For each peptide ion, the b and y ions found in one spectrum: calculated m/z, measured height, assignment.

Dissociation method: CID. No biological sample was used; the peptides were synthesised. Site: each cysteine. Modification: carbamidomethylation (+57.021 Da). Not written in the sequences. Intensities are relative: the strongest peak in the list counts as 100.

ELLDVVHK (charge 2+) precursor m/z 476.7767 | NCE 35
147.113 8 y1
243.134 25 b2
284.172 25 y2
356.218 50 b3
383.240 42 y3
412.255 17 y7^2
482.309 50 y4
597.336 83 y5
710.420 100 y6
806.441 25 b7

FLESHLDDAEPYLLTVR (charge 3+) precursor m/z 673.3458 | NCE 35
261.160 8 b2
274.187 5 y2
375.235 14 y3
431.263 100 y7^2
479.219 2 b8^2
488.319 24 y4
495.785 3 y8^2
514.738 7 b9^2
579.259 81 b10^2
601.403 21 y5
614.293 1 b5
627.786 6 b11^2
709.317 10 b12^2
764.466 7 y6
765.859 16 b13^2
814.918 1 y14^2
822.401 15 b14^2
842.404 3 b7
861.519 71 y7
872.925 6 b15^2
879.439 8 y15^2
957.431 2 b8
990.562 3 y8
1028.468 7 b9
1157.511 56 b10

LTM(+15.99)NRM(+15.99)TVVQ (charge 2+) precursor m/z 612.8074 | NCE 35
246.145 56 y2
345.213 3 y3
440.704 2 b7^2
446.261 2 y4
476.217 8 b4
490.239 31 b8^2
505.742 11 y8^2
539.773 52 b9^2
556.265 7 y9^2
593.296 3 y5
632.318 3 b5
749.397 2 y6
779.354 5 b6
863.440 6 y7
880.402 11 b7
979.470 100 b8
1010.476 3 y8
1078.538 79 b9

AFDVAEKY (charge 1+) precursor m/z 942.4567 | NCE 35
310.176 12 y2
334.140 26 b3
433.208 18 b4
439.219 15 y3
504.245 30 b5
510.256 24 y4
609.324 36 y5
633.288 100 b6
724.351 16 y6
761.383 37 b7
871.420 2 y7

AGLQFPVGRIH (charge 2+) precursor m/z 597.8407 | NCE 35
242.150 13 b3
269.161 3 y2
339.706 2 y6^2
370.208 7 b4
413.240 2 y7^2
425.262 3 y3
463.764 2 b9^2
477.269 5 y8^2
482.283 14 y4
517.277 22 b5
533.811 6 y9^2
562.322 3 y10^2
581.352 4 y5
678.405 100 y6
713.398 4 b7
825.473 31 y7
926.521 5 b9
953.532 3 y8
1039.605 17 b10

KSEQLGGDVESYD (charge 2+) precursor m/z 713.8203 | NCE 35
297.108 23 y2
345.177 5 b3
384.140 15 y3
457.733 7 b9^2
473.235 10 b4
513.183 14 y4
565.770 6 b11^2
586.320 36 b5
612.251 9 y5
643.341 8 b6
647.302 100 b12^2
700.362 8 b7
784.300 5 y7
815.389 14 b8
841.321 30 y8
914.458 37 b9
954.405 18 y9
1043.500 66 b10
1082.464 4 y10
1130.532 46 b11
1211.506 2 y11
1293.596 1 b12

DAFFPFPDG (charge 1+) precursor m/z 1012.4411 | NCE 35
288.119 8 y3
334.140 2 b3
435.187 3 y4
481.208 8 b4
532.240 100 y5
578.261 6 b5
679.309 37 y6
725.329 52 b6
822.382 5 b7
826.377 13 y7
897.414 1 y8
937.409 52 b8

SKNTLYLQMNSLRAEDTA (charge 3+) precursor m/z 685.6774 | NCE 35
306.130 4 y3
431.225 2 b4
435.172 2 y4
474.761 6 b8^2
488.738 6 y9^2
506.209 8 y5
540.281 8 b9^2
544.309 12 b5
554.259 6 y10^2
597.303 10 b10^2
618.288 14 y11^2
640.819 18 b11^2
662.310 16 y6
674.830 16 y12^2
697.361 6 b12^2
707.372 14 b6
756.362 18 y13^2
775.394 45 y7
810.930 27 b14^2
812.904 4 y14^2
820.456 14 b7
862.427 12 y8
863.427 6 y15^2
875.451 100 b15^2
920.449 4 y16^2
932.965 76 b16^2
948.515 10 b8
976.469 10 y9
983.489 33 b17^2
984.496 20 y17^2
1079.555 2 b9
1107.510 4 y10

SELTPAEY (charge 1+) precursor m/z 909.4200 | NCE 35
311.124 2 y2
382.161 1 y3
431.214 2 b4
479.214 100 y4
580.261 13 y5
599.304 6 b6
693.345 7 y6
728.346 42 b7

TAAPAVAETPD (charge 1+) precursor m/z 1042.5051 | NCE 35
511.287 5 b6
582.325 5 b7
631.293 3 y6
711.367 16 b8
799.383 16 y8
812.415 100 b9
870.420 11 y9
909.468 2 b10

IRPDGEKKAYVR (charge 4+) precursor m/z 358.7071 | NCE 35
135.600 1 b2^2
175.119 2 y1
212.799 1 y5^3
219.129 1 y3^2
255.497 2 y6^3
270.192 6 b2
274.187 8 y2
298.512 1 y7^3
317.519 100 y8^3
332.526 4 b9^3
334.672 2 b6^2
382.742 14 y6^2
386.880 1 b10^3
388.212 21 y10^3
398.719 2 b7^2
419.903 2 b11^3
437.251 8 y3
440.246 29 y11^3
447.264 1 y7^2
462.767 4 b8^2
475.775 8 y8^2
482.272 24 b4
498.285 2 b9^2
508.288 6 y4
533.288 4 y9^2
581.814 3 y10^2
636.383 2 y5

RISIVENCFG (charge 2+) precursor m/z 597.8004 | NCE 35
223.108 19 y2
270.192 5 b2
357.224 4 b3
383.138 14 y3
406.735 3 b7^2
470.309 31 b4
486.750 37 b8^2
497.181 27 y4
560.284 100 b9^2
569.377 60 b5
626.224 24 y5
698.420 37 b6
725.292 22 y6
812.462 19 b7
838.376 4 y7
925.408 4 y8
972.493 55 b8

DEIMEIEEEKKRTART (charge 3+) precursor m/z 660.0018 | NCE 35
245.077 18 b2
358.161 11 b3
366.727 2 y6^2
448.251 1 y4
489.201 3 b4
559.817 13 y9^2
618.244 4 b5
624.339 20 y10^2
680.881 32 y11^2
731.328 1 b6
745.402 51 y12^2
810.922 100 y13^2
860.371 3 b7
867.464 69 y14^2

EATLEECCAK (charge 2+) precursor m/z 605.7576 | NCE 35
201.087 3 b2
218.150 3 y2
302.135 6 b3
378.181 11 y3
415.219 4 b4
455.194 13 y7^2
505.718 40 y8^2
538.211 35 y4
541.236 16 y9^2
544.261 8 b5
667.254 92 y5
673.304 5 b6
796.296 100 y6
833.335 2 b7
909.380 21 y7
993.365 1 b8
1010.428 15 y8
1064.402 8 b9
1081.465 3 y9